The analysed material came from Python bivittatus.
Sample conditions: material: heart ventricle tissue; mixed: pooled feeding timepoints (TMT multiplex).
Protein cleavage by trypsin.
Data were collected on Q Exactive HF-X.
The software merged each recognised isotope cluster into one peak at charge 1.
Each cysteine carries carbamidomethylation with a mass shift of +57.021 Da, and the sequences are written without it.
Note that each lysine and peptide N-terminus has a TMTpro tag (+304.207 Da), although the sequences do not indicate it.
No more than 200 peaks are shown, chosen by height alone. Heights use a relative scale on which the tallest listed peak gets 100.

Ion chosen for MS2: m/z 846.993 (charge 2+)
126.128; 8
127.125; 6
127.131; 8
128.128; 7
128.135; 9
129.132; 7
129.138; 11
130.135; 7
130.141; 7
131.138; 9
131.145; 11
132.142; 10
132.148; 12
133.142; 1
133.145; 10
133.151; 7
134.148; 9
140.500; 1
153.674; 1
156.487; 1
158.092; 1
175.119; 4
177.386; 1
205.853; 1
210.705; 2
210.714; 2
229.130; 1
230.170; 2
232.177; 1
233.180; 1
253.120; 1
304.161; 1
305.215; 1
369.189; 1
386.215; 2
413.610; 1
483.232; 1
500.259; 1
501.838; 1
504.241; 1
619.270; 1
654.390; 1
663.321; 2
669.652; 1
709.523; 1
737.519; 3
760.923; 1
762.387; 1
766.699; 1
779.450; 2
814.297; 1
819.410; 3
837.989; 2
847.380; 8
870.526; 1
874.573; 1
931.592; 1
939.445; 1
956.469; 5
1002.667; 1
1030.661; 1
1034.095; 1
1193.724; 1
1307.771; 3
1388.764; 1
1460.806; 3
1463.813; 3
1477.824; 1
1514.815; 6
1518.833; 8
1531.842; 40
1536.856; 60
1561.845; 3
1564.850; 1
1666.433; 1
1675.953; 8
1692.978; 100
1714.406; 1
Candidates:
#1 KHGVYNPNR	high, 90%
Mods: only the fixed ones
Chemical formula: C63[13C]14H123N19[15N]4O19
Matched intensity: 63%
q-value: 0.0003
From protein: Malate dehydrogenase (MDH2, A0A9F2WB68)
Location: 157-165
Species: Python bivittatus
Order taken from the database: P7-N8
Assigned peaks:
prec 1692.978
reporter 132.148
reporter 131.145
reporter 129.138
reporter 133.145
reporter 132.142
reporter 131.138
reporter 134.148
reporter 128.135
reporter 126.128
reporter 127.131
reporter 130.141
reporter 130.135
reporter 133.151
reporter 128.128
reporter 129.132
reporter 127.125
y8 956.469
y1 175.119
b6 1307.771
b1 737.519
y7 819.410
prec-H2O^2 837.989
y3 386.215
y5 663.321
y3-NH3 369.189
a4 1002.667
b6^2 654.390
y8-NH3 939.445
y4 500.259
b2 874.573
reporter 133.142
b4 1030.661
b3 931.592
a1 709.523
y4-NH3 483.232
b5 1193.724
y6 762.387
cleaved tag 305.215
y1-NH3 158.092